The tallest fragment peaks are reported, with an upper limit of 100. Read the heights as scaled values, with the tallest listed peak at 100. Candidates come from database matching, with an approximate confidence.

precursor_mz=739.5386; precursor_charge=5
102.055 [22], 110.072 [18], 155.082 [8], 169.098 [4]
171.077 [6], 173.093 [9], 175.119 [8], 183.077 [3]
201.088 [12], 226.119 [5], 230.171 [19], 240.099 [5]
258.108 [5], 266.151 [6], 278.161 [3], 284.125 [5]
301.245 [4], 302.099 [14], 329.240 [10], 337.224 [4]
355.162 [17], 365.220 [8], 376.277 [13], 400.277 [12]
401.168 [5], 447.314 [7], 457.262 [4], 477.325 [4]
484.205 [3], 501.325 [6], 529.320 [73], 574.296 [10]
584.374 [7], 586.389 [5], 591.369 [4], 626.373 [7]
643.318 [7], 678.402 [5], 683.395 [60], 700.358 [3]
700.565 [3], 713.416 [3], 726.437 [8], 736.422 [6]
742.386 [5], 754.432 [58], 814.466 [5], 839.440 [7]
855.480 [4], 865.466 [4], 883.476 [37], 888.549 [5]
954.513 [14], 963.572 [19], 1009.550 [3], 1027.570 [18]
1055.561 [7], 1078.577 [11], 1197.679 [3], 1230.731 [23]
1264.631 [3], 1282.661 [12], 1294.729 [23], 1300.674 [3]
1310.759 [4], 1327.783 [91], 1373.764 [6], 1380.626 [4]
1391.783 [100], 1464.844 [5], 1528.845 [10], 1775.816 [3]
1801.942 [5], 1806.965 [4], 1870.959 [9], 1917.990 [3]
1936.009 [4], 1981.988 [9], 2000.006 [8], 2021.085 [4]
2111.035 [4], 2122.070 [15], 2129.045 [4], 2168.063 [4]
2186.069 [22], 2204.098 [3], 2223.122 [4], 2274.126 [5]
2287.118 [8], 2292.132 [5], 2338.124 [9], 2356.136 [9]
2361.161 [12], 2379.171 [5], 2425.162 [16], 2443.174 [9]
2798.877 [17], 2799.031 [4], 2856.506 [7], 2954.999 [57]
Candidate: (+229.16)-VAEPGAEATS(+79.97)STGEES(+79.97)GSEHPPAVPM(+15.99)HNK(+229.16)R
Assignment confidence: low
Other contenders: (+229.16)-VAEPGAEATSS(+79.97)TGEES(+79.97)GSEHPPAVPM(+15.99)HNK(+229.16)R (low)
The fragments leave the site open.
From protein: Ribosomal RNA processing protein 1 homolog B (RRP1B, Q14684)
Location: 443-472
Organism: Homo sapiens
Precursor neutral mass: 3692.657 Da
Peak identities for the first candidate:
m/z 102.055: immonium E
m/z 110.072: immonium H
m/z 155.082: internal-PG
m/z 169.098: internal-PA
m/z 173.093: internal-AT
m/z 175.119: y(1)
m/z 183.077: internal-AE-H2O
m/z 201.088: internal-AE
m/z 226.119: internal-PGA
m/z 230.171: intact tag
m/z 240.099: internal-GAE-H2O
m/z 258.108: internal-GAE
m/z 266.151: internal-PPA
m/z 284.125: internal-EPG
m/z 301.245: a(1)
m/z 329.240: b(1)
m/z 355.162: internal-AEPG
m/z 365.220: internal-PPAV
m/z 400.277: b(2)
m/z 501.325: a(3)
m/z 529.320: b(3)
m/z 626.373: b(4)
m/z 683.395: b(5)
m/z 726.437: a(6)
m/z 736.422: b(6)-H2O
m/z 754.432: b(6)
m/z 855.480: a(7)
m/z 865.466: b(7)-H2O
m/z 883.476: b(7)
m/z 954.513: b(8)
m/z 963.572: y(6)-CH4SO
m/z 1027.570: y(6)
m/z 1055.561: b(9)
m/z 1197.679: y(8)
m/z 1230.731: y(9)-CH4SO
m/z 1294.729: y(9)
m/z 1327.783: y(10)-CH4SO
m/z 1391.783: y(10)
m/z 1464.844: y(11)-CH4SO
m/z 1528.845: y(11)
m/z 1801.942: y(14)
m/z 1870.959: y(15)-H3PO4
m/z 2000.006: y(16)-H3PO4
m/z 2129.045: y(17)-H3PO4
m/z 2186.069: y(18)-H3PO4
m/z 2287.118: y(19)-H3PO4

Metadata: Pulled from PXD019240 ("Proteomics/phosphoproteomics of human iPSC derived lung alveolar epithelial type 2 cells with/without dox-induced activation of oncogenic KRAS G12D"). The biological source of the sample is Homo sapiens. Conditions of this sample: strain: iPSC line with NKX2-1 GFP and SFTPC tdTomato reporters; material: iPSC-derived alveolar epithelial type 2 cells; genotype: doxycycline-inducible KRAS G12D in AAVS1; extract: phosphopeptide enrichment; tmt mix: doxycycline vs vehicle. The digesting enzyme was trypsin. Data acquired on Q Exactive HF-X. Fragments with a clear isotope pattern were recalculated as singly charged ions.